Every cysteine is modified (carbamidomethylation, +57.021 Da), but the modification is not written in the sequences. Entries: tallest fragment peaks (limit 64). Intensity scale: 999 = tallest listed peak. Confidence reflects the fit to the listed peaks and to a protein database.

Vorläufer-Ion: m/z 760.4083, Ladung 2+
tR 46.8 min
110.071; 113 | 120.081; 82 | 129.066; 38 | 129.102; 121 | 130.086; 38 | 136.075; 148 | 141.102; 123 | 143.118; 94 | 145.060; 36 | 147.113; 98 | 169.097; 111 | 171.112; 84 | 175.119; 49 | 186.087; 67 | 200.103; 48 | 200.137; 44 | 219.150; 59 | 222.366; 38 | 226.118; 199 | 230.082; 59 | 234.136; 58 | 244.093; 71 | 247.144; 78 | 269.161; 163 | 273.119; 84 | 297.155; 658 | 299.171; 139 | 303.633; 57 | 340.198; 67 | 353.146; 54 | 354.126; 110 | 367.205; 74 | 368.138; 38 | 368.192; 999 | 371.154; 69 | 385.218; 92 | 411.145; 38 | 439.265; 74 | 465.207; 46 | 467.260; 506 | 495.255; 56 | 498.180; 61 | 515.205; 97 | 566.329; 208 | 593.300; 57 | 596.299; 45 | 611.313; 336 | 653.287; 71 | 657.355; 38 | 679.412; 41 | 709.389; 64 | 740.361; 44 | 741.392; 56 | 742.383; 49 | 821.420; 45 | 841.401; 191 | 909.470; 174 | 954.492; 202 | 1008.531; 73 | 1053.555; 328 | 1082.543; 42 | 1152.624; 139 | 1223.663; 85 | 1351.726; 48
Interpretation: QPAAVTAATAAEKYK
P(correct): 15%
Competing matches: QPAVATAATAAEKYK (confidence 10%)
Peak annotations for the leading candidate:
- y1-H2O+, 129.10
- y1-NH3+, 130.09
- Y immonium, 136.08
- internal PA-CO, 141.10
- internal AV-CO, 143.12
- y1+, 147.11
- internal PA, 169.10
- internal AV, 171.11
- b2+, 226.12
- a3+, 269.16
- b3+, 297.16
- a4+, 340.20
- b4+, 368.19
- a5+, 439.27
- b5+, 467.26
- y6+, 709.39
- y10+, 1053.56
- b12+, 1082.54
- y11+, 1152.62
- y12+, 1223.66

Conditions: Species in the dataset: Caenorhabditis elegans and Homo sapiens. The digestion used trypsin. Data were collected with HCD fragmentation on Q Exactive HF.